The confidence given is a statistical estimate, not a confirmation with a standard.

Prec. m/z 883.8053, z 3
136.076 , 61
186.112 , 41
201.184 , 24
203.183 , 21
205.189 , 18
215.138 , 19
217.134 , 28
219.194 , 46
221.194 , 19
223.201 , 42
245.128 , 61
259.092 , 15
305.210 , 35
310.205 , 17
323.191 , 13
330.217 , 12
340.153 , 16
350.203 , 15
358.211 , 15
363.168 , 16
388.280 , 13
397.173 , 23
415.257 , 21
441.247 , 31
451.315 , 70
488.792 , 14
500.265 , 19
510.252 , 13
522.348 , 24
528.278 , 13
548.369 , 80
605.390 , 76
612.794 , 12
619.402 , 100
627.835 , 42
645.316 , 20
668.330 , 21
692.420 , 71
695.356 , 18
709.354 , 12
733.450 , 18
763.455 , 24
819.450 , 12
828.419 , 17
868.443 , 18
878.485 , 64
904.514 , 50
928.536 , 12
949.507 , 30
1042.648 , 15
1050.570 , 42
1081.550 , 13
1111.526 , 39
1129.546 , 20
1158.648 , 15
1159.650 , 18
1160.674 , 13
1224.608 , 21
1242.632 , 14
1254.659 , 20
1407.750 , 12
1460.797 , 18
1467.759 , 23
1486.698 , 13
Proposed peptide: ELDGLAQTDVSLPFITADASGPK(itraq8) [firm, 99%]
PTMs: an iTRAQ 8-plex tag on K23 | Molecular formula: C110[13C]7H189N28[15N]O40 | Explained intensity: 40% | From protein: Heat shock protein 70 (PTTT1_LOCUS3339, A0A8J9X113) | Measured neutral mass: 2648.394 Da | Order not fixed by the main ion series: E1-T8, D9-S11, P13-I15
Labelled peaks:
451.32 → y1
548.37 → y2
605.39 → y3
692.42 → y4
763.46 → y5
878.49 → y6
949.51 → y7
1050.57 → y8
828.42 → b8
1129.55 → b11
1242.63 → b12
340.15 → b3-H2O
397.17 → b4-H2O
510.25 → b5-H2O
709.35 → b7-H2O
1111.53 → b11-H2O
1224.61 → b12-H2O
215.14 → a2
358.21 → LPF internal
305.21 → cleaved tag

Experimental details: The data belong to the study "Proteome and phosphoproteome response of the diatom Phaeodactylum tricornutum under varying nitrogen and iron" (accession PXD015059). Taxonomy: Phaeodactylum tricornutum. Conditions of this sample: material: cells. Protease for the digest: trypsin. The instrument in this experiment was LTQ Orbitrap Velos.